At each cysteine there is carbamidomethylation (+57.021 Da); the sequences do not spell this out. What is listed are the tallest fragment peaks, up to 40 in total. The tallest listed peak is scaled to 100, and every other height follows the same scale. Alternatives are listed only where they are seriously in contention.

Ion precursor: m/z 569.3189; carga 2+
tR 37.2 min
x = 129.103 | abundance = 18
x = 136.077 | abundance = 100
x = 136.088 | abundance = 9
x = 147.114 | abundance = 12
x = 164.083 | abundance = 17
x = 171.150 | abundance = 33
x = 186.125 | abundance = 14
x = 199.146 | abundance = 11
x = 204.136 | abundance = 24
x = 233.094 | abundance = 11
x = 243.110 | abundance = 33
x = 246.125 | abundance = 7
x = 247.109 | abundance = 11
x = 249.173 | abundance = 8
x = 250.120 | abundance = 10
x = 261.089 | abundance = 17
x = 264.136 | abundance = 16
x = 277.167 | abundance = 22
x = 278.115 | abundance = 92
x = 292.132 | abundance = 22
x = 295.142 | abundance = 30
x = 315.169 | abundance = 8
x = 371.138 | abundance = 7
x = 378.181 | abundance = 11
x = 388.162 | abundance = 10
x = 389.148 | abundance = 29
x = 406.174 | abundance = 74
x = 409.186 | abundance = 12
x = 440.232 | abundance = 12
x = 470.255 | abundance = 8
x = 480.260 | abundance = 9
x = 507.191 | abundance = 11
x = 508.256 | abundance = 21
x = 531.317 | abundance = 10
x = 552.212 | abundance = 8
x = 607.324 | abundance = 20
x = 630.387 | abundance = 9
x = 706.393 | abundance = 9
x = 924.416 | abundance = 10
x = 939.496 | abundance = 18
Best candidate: VVDGHVVVEGK
Confidence: 99%
Theoretical neutral mass: 1136.6190 Da
Mass error: +3.8 ppm
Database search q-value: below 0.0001
Protein: SHSP domain-containing protein (101736652, A0A8R1WFA8)
Location: 120-130
Order taken from the database: D3-H5, V8-E9
Peak identities: 129.103 is y1-H2O, 147.114 is y1, 171.150 is a2, 186.125 is y2-H2O, 199.146 is b2, 204.136 is y2, 315.169 is y3-H2O, 409.186 is internal VDGH, 470.255 is y9^2, 480.260 is a5, 508.256 is b5, 531.317 is y5, 607.324 is b6, 630.387 is y6, 706.393 is b7, 939.496 is y9

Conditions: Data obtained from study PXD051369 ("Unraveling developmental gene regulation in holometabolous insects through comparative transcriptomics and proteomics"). The sample was prepared from Bombyx mori. Sample conditions: material: whole animal; time: egg, freshly laid (white); stage: egg. Digested with trypsin. Run on Orbitrap Exploris 480, fragmented with HCD.